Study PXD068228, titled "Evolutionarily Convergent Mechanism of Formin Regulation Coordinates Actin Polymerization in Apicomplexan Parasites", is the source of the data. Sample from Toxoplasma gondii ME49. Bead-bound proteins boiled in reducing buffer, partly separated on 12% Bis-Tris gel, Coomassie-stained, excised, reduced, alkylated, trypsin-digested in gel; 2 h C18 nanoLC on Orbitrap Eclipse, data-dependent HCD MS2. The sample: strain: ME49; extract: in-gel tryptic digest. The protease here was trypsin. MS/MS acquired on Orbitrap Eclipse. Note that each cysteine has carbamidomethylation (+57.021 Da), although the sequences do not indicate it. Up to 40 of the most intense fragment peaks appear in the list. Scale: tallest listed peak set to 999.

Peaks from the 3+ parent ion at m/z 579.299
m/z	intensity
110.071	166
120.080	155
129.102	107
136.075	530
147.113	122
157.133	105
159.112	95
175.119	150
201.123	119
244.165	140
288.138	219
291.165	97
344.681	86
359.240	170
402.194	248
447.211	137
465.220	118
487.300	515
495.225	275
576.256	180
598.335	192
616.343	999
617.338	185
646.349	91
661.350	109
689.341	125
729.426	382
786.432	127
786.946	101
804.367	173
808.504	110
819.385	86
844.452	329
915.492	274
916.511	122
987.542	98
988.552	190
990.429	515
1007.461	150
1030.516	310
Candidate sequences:
1. QAQHQIDADIEQALR | firm
PTMs: none | Molecular formula: C72H118N24O26 | Explained intensity: 68% | Organism: Toxoplasma gondii | Precursor neutral mass: 1734.875 Da
Peak identities:
y1 175.119
y3 359.240
y4 487.300
y5 616.343
y6 729.426
y7 844.452
y8 915.492
y9 1030.516
b4 465.220
b9 1007.461
y5-H2O 598.335
b4-H2O 447.211
b5-NH3 576.256
b5-H2O^2 288.138
b6-NH3 689.341
b6-H2O^2 344.681
b7-NH3 804.367
b7-H2O^2 402.194
b9-NH3 990.429
b9-H2O^2 495.225
imm H 110.071